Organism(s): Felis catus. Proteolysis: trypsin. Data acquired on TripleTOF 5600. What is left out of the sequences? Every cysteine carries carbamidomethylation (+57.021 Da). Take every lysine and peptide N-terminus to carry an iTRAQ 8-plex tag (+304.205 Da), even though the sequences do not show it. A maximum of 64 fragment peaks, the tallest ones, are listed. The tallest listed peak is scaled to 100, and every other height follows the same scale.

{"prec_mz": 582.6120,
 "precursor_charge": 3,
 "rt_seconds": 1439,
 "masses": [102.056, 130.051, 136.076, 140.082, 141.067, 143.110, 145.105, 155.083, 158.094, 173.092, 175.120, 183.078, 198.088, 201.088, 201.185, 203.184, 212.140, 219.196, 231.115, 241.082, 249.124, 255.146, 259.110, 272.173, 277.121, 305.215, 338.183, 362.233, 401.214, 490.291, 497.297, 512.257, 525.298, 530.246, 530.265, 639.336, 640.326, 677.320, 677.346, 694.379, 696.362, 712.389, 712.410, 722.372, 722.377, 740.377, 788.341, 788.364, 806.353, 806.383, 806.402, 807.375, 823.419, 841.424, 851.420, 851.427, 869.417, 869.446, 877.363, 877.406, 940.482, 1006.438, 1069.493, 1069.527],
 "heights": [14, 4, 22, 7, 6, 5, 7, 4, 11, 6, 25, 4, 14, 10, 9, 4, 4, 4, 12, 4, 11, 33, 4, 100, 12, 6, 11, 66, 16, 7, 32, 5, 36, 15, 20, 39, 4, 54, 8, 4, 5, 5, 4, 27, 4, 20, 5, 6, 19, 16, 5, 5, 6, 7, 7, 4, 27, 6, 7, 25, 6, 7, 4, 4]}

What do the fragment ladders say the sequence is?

The 3+ precursor at m/z 582.6120 corresponds to a neutral mass of 1744.814 Da.

y series, read from the C-terminus, beginning at water plus a proton (19.018):
y1 175.120: +156.102 = R
y2 272.173: +97.053 = P
y3 401.214: +129.041 = E
y4 530.265: +129.051 = E
y5 677.320: +147.055 = F
y6 806.353: +129.033 = E
y7 877.406: +71.053 = A
y8 1006.438: +129.032 = E
From the end of the y ladder to the whole peptide (MH+): 739.38 = a gap (residues unknown)

Stepping through the b ions from the N-terminus, beginning from a proton (1.007):
b1 362.233: +361.226 = G with the terminal +304.21
b2 525.298: +163.065 = Y
b? 639.336: +114.038 = a mass that would fit N, or G + G
b? 740.377: +101.041 = T
b? 869.417: +129.040 = E

Putting the steps together: GY[gap 114.038]TEAEFEEPR. This is not a full sequence.

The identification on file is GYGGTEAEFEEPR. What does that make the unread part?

114.038 = GG (calculated 114.043)
Calculated mass 1744.821 Da; observed 1744.814 Da.

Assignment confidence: 99%
What each peak is: 102.056 = imm E, 136.076 = imm Y, 158.094 = y1-17, 173.092 = internal EA-28, 175.120 = y1, 201.088 = internal EA, 255.146 = y2-17, 272.173 = y2, 305.215 = tag ion, 362.233 = b1, 401.214 = y3, 497.297 = a2, 525.298 = b2, 530.265 = y4, 639.336 = b4, 677.320 = y5, 712.389 = a5, 722.377 = b5-18, 740.377 = b5, 788.364 = y6-18, 806.353 = y6, 851.420 = b6-18, 869.417 = b6, 877.406 = y7, 940.482 = b7, 1006.438 = y8, 1069.527 = b8